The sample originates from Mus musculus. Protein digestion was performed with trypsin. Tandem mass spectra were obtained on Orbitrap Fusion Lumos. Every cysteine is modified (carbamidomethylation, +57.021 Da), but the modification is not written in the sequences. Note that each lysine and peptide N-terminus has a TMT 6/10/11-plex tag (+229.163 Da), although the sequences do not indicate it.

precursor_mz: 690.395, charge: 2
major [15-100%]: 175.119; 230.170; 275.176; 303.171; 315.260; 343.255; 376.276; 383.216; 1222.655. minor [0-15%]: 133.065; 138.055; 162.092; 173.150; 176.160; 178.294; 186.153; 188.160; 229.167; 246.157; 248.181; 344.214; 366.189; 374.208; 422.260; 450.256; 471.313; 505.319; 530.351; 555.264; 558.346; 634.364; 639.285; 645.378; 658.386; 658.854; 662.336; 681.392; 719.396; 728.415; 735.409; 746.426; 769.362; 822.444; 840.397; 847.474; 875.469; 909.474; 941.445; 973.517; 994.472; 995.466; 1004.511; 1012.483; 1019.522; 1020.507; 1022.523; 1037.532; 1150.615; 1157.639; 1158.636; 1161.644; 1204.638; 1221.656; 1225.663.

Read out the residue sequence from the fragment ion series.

The precursor ion at m/z 690.395 carries charge 2+, so its neutral mass is 1378.775 Da.

For the y series, read from the C-terminus and start from water plus a proton (19.018):
y1 376.276: +357.258 = K(+229.16)
y2 505.319: +129.043 = E
y3 634.364: +129.045 = E
y4 735.409: +101.045 = T
y5 822.444: +87.035 = S
y6 909.474: +87.030 = S
y7 1037.532: +128.058 = Q
How far from the last y ion to MH+? 342.25 = L/I with the terminal +229.16

From a start of one proton (1.007), the b ions read from the N-terminal end:
b1 343.255: +342.248 = L/I with the terminal +229.16
b2 471.313: +128.058 = Q
b3 558.346: +87.033 = S
b4 645.378: +87.032 = S
b5 746.426: +101.048 = T
b6 875.469: +129.043 = E
b7 1004.511: +129.042 = E
Gap between the last b ion and the whole peptide (MH+, less water): 357.26 = K(+229.16)

Peptide matched to the spectrum: IQSSTEEK, computed mass 1378.771 Da. The mass differences alone cannot distinguish L from I.

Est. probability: 0.99
Interpreted peaks: 230.17 [whole tag]; 315.26 [a1]; 343.26 [b1]; 376.28 [y1]; 471.31 [b2]; 1037.53 [y7]; 505.32 [y2]; 909.47 [y6]; 875.47 [b6]; 1004.51 [b7]; 645.38 [b4]; 822.44 [y5]; 558.35 [b3]; 1020.51 [y7-NH3]; 634.36 [y3]; 735.41 [y4]; 847.47 [a6]; 746.43 [b5]; 1019.52 [y7-H2O]; 728.42 [b5-H2O]; 530.35 [a3]; 681.39 [prec-H2O^2]